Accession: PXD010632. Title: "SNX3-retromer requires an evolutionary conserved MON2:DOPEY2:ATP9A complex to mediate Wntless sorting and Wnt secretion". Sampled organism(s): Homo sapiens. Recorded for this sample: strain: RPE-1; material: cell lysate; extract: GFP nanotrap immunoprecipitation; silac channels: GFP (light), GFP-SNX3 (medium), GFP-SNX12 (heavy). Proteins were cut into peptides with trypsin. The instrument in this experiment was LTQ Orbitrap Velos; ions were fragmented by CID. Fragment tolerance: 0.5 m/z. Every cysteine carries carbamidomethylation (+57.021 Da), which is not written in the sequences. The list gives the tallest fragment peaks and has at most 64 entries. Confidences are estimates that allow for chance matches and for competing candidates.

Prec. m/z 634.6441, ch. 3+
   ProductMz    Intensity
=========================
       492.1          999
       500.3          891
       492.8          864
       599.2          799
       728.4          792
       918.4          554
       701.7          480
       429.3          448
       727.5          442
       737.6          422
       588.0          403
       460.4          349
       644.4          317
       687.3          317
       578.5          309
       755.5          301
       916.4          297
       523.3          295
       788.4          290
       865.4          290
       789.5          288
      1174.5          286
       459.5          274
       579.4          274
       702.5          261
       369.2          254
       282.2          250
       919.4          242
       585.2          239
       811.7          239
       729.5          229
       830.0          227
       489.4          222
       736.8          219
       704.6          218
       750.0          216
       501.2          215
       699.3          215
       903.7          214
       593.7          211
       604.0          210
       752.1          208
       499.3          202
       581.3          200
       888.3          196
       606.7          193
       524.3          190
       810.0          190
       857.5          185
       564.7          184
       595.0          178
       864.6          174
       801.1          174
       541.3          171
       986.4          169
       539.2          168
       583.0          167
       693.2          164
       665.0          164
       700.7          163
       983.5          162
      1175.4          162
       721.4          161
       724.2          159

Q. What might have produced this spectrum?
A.
- R[+10.0083]LDEYTQEEIDAFPR[+10.0083] 99%

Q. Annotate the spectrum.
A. 282.2: y2 +PR[+10.0083]; 500.3: y4 +AF; 728.4: y6 +ID; 857.5: y7 +E; 986.4: y8 +E; 811.7: y13²⁺; 687.3: b5; 788.4: b6 +T; 916.4: b7 +Q; 523.3: b8²⁺ +E; 1174.5: b9 +E; 588.0: b9²⁺; 644.4: b10²⁺ +I; 701.7: b11²⁺ +D; 737.6: b12²⁺ +A; 429.3: y3 or y7²⁺; 501.2: y4 iso1; 729.5: y6 iso1; 1175.4: b9 iso1

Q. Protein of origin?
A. Large ribosomal subunit protein uL13m (MRPL13, Q9BYD1), residues 154 to 168.

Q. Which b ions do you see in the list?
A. b5, b6, b7, b8, b9, b10, b11 and b12.

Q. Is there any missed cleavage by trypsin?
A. The peptide contains none.